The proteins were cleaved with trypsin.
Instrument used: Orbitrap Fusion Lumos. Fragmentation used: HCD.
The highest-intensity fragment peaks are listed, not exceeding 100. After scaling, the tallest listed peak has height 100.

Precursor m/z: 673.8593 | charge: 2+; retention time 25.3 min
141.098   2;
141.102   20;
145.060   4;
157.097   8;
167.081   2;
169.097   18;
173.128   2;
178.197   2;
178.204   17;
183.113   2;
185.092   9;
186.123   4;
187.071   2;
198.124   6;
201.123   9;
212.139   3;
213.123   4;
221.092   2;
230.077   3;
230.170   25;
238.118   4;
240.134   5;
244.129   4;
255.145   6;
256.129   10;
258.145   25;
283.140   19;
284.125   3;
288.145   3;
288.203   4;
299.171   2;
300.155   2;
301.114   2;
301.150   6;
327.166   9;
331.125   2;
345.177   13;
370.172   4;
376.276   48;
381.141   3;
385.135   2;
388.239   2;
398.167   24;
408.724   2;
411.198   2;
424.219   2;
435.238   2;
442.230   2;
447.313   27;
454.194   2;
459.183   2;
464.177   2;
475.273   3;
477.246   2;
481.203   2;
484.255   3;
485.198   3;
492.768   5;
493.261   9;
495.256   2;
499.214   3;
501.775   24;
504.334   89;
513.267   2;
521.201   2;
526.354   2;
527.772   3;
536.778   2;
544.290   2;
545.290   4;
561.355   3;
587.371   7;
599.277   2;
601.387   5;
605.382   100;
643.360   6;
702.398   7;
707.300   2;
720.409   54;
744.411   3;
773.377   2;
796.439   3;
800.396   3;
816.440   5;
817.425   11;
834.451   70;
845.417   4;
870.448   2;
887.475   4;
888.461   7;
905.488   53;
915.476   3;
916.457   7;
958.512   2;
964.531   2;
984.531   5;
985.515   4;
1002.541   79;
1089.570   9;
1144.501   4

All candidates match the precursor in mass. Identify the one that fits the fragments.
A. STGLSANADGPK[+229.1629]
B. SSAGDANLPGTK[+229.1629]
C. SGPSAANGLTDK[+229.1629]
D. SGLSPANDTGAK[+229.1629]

Choose D, SGLSPANDTGAK[+229.1629]. Matched b and y ions: 1 for A, 1 for B, 2 for C and 16 for D.

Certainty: secure
Explained peaks:
mz,ion
141.102,internal PA-CO
145.060,b2
157.097,internal SP-CO
167.081,internal SP-H2O
169.097,internal PA
173.128,internal LS-CO
183.113,internal LS-H2O
185.092,internal SP
201.123,internal LS
230.077,internal ND
230.170,cleaved tag
238.118,internal SPA-H2O
240.134,b3-H2O
256.129,internal SPA
258.145,b3
283.140,internal PAN
301.114,internal AND
327.166,b4-H2O
331.125,internal NDT
345.177,b4
370.172,internal SPAN
376.276,y1
398.167,internal PAND
408.724,y6-H2O++
424.219,b5-H2O
442.230,b5
447.313,y2
492.768,y8-H2O++
493.261,y8-NH3++
495.256,b6-H2O
499.214,internal PANDT
501.775,y8++
504.334,y3
513.267,b6
536.778,y9-NH3++
545.290,y9++
587.371,y4-H2O
605.382,y4
702.398,y5-H2O
720.409,y5
816.440,y6-H2O
817.425,y6-NH3
834.451,y6
887.475,y7-H2O
888.461,y7-NH3
905.488,y7
984.531,y8-H2O
985.515,y8-NH3
1002.541,y8
1089.570,y9